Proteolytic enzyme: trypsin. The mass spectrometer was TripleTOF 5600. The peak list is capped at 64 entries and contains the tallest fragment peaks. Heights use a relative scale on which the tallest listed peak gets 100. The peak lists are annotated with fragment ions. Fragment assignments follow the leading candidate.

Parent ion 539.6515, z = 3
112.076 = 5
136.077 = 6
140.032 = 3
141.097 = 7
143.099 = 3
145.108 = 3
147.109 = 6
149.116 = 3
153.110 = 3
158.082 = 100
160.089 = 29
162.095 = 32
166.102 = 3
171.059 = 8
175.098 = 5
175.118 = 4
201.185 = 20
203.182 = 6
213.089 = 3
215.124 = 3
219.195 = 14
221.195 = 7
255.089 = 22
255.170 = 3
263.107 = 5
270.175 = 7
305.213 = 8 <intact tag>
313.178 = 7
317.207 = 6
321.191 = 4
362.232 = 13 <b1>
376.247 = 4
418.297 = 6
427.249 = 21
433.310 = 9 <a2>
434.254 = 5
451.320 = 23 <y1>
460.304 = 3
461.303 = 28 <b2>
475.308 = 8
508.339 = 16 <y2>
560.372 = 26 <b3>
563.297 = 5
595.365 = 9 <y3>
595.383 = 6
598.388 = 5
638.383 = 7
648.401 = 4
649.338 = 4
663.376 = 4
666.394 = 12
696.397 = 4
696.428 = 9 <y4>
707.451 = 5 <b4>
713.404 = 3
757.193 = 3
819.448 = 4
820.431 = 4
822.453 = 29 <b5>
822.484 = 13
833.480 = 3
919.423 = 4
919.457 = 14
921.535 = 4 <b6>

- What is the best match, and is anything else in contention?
  (+304.21)-GVVFDVTSGK(+304.21) (0.99)

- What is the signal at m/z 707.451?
  m/z: 707.451 | Ion: b4 | Description: the first 4 residues (GVVF), charge 1+

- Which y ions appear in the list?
  y1, y2, y3 and y4.

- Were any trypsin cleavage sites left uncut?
  It has none.